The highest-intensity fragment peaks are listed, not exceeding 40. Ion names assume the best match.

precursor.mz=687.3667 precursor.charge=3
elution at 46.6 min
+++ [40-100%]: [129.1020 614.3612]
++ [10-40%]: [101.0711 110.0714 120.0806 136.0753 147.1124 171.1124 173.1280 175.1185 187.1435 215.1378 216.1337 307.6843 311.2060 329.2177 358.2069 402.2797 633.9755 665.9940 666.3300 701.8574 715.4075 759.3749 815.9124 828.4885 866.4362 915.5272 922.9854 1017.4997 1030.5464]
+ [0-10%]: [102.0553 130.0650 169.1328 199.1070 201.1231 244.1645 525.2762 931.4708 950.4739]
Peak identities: 175.1185 is y1, 402.2797 is y3, 614.3612 is y5, 307.6843 is y5++, 828.4885 is y7, 915.5272 is y8, 701.8574 is y13++, 759.3749 is y14++, 815.9124 is y15++, 866.4362 is y16++, 922.9854 is y17++, 216.1337 is b2, 329.2177 is b3, 715.4075 is b7, 358.2069 is b7++, 931.4708 is b9, 1030.5464 is b10, 199.1070 is b2-NH3, 311.2060 is b3-H2O, 173.1280 is internal TV-CO, 187.1435 is internal LT-CO, 201.1231 is internal TV, 215.1378 is internal LT
Match: SKLTLDGDTVDSITPDKVR, secure, 99%
Elemental formula: C87H150N24O33
Calculated monoisotopic mass: 2059.0797 Da
Protein match: Phospholipase DDHD1 (DDHD1, Q8NEL9)
Position in protein: 459-477
Residues the ladder does not order: S1-K2, D8-T9, I13-T14, P15-D16, K17-V18

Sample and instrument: Sample: Homo sapiens. Sample details: material: ejaculated spermatozoa. The protein sample was treated with trypsin for digestion. Which fragmentation method? HCD.